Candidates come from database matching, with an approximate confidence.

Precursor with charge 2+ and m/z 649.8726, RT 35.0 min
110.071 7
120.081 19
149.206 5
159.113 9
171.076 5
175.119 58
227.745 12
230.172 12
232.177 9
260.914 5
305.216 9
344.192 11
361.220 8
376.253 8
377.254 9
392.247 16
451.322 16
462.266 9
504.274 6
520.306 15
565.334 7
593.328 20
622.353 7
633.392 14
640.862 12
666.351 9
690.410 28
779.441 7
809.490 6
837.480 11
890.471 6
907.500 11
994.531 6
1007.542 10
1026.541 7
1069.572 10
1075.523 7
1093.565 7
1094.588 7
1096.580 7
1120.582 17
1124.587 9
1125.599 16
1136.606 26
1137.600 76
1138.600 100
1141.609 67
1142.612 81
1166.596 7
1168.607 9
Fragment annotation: 175.119 y1 | 690.410 b4 | 120.081 imm(F) | 392.247 b1 | 520.306 b2 | 633.392 b3 | 640.862 precursor-18^2+ | 837.480 b5 | 344.192 y3-17 | 907.500 y8 | 1007.542 b7-18 | 666.351 y6 | 305.216 tag ion | 462.266 y4 | 361.220 y3 | 779.441 y7 | 890.471 y8-17 | 809.490 a5
Peptide: [TMTpro]-SQLGFTSVR
Assignment confidence: very strong, 99%
PTMs: a TMTpro tag on the N-terminus
Calculated mass: 1297.7315 Da
Precursor mass error: -0.6 ppm
Share of listed intensity explained: 30%
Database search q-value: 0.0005
Organism: Homo sapiens
Measured neutral mass: 1297.731 Da
Order taken from the database: S7-V8

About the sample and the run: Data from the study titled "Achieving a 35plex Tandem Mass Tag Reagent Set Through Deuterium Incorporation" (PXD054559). organism=Homo sapiens. The proteins were cleaved with trypsin. Which fragmentation method? HCD.